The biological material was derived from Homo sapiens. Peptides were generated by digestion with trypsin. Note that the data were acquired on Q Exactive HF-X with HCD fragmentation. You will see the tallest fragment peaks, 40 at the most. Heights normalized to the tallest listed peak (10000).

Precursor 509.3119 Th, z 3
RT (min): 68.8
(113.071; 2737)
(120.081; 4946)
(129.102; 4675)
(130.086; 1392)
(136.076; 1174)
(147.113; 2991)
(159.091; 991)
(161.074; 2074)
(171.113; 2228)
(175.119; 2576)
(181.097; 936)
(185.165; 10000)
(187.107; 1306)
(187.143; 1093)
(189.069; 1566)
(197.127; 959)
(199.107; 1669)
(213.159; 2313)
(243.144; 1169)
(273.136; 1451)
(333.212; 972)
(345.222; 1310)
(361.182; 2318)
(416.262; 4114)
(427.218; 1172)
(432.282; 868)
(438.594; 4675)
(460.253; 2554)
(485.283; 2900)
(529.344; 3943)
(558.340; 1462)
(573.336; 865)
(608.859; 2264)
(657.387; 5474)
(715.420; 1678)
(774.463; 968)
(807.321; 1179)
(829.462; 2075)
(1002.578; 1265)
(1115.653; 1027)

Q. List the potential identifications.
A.
* LVPTLDLDKVVSVK | 99%

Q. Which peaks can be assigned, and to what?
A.
129.10 y1-H2O+
130.09 y1-NH3+
147.11 y1+
185.17 a2+
213.16 b2+
333.21 y3+
427.22 int. PTLD
432.28 y4+
438.59 y12+++
558.34 y10++
608.86 y11++
657.39 y12++
774.46 y7+
1002.58 y9+
1115.65 y10+